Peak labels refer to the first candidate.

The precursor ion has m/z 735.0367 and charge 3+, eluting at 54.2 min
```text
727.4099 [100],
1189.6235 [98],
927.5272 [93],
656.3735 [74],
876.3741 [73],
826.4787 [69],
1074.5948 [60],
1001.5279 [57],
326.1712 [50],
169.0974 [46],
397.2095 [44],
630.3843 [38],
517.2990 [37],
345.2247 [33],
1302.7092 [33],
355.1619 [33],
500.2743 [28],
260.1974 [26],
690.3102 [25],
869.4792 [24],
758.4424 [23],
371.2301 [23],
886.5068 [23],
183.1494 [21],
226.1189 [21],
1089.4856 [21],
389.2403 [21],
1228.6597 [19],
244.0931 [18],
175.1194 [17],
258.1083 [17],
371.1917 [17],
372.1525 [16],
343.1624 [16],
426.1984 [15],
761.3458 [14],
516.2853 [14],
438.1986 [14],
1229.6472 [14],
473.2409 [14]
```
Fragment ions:
260.1974  y2 +IK
389.2403  y3 +E
517.2990  y4 +Q
630.3843  y5 +I
758.4424  y6 +Q
886.5068  y7 +Q
1001.5279  y8 +D
1228.6597  y11 +GGL
169.0974  b2 +AP
426.1984  b4 +QE
690.3102  b6 +TY
761.3458  b7 +A
876.3741  b8 +D
1089.4856  b11 +VGG
371.2301  y3-18
500.2743  y4-17
869.4792  y7-17
343.1624  internal ADVG
355.1619  internal PQE
371.1917  internal IQE
372.1525  internal DQQ
Rank 1: APQETYADVGGLDQQIQEIK
Match confidence: almost certain, 99%
Close rivals: -
PTMs: none
Calculated mass: 2202.0804 Da
Precursor error: +3.6 ppm
Intensity explained: 43%
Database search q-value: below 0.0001
Measured neutral mass: 2202.088 Da
Order not fixed by the main ion series: A1-P2, Q3-E4, T5-Y6, I19-K20
Looks chimeric with: APIDFTVAPVDAVR (2+), giving y1 175.1194, y3 345.2247, b4 397.2095, y6 656.3735, y7 727.4099, y8 826.4787, y9 927.5272, y10 1074.5948, y11 1189.6235, y12 1302.7092

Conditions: The proteins were cleaved with trypsin. The experiment used HCD for fragmentation.